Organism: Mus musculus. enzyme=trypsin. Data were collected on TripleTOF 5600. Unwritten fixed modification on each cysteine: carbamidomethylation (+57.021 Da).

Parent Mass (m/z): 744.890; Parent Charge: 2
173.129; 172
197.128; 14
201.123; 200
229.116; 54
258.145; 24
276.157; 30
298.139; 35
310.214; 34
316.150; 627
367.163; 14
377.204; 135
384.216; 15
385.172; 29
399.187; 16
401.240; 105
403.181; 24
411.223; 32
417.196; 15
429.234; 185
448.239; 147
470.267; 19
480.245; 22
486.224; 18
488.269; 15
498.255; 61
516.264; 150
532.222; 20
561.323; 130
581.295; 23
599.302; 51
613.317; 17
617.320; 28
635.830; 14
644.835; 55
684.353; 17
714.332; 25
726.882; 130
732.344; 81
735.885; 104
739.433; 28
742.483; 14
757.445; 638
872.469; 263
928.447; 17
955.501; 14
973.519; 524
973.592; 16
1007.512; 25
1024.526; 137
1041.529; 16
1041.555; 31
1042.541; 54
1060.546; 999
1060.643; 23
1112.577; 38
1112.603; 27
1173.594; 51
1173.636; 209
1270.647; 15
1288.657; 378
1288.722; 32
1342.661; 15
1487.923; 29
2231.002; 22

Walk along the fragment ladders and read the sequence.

The precursor at m/z 744.890, charge 2+, has a neutral mass of 1487.765 Da.

Reading from the C-terminal end, the y series starts at water plus a proton (19.018):
y2 276.157: +257.139 = a gap (could be E + K, or R + T, in either order)
y3 377.204: +101.047 = T
y4 448.239: +71.035 = A
y5 561.323: +113.084 = L/I
y7 757.445: +196.122 = a gap (could be P + V, in either order)
y8 872.469: +115.024 = D
y9 973.519: +101.050 = T
y10 1060.546: +87.027 = S
y11 1173.636: +113.090 = L/I
y12 1288.657: +115.021 = D
Delta mass, final y ion to intact peptide (MH+): 200.12 = a gap (could be L/I + S, or T + V, in either order)

The b ions, taken from the N-terminus, build up from a proton (1.007):
b2 201.123: +200.116 = a gap (could be L/I + S, or T + V, in either order)
b3 316.150: +115.027 = D
b4 429.234: +113.084 = L/I
b5 516.264: +87.030 = S
b6 617.320: +101.056 = T
b7 732.344: +115.024 = D
b9 928.447: +196.103 = a gap (could be P + V, in either order)
b11 1112.577: +184.130 = a gap (could be A + L/I, in either order)
b13 1342.661: +230.084 = a gap (could be E + T, in either order)
What is left from the last b ion to MH+ less water: 128.10 = K

Between the cleavages of b 1342.661 and y 276.157, by the precursor mass: 129.04 = E

Reading, N- to C-terminus: {200.116}DLSTD{196.103}LATEK (unresolved stretches are given as masses). Read L as L or I.

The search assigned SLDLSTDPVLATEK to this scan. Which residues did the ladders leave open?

- SL: calculated 200.116, observed 200.116
- PV: calculated 196.121, observed 196.103
Calculated mass 1487.772 Da; observed 1487.765 Da.

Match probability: 99%
Labelled peaks:
173.129  a2
197.128  internal PV
201.123  b2
229.116  internal LD
258.145  y2-H2O
276.157  y2
298.139  b3-H2O
310.214  internal PVL
316.150  b3
377.204  y3
401.240  a4
411.223  b4-H2O
417.196  internal DLST
429.234  b4
448.239  y4
488.269  a5
498.255  b5-H2O
516.264  b5
561.323  y5
599.302  b6-H2O
617.320  b6
635.830  y12-H2O²⁺
644.835  y12²⁺
714.332  b7-H2O
732.344  b7
735.885  p-H2O²⁺
739.433  y7-H2O
757.445  y7
872.469  y8
928.447  b9
955.501  y9-H2O
973.519  y9
1041.555  b10
1042.541  y10-H2O
1060.546  y10
1112.577  b11
1173.636  y11
1270.647  y12-H2O
1288.657  y12
1342.661  b13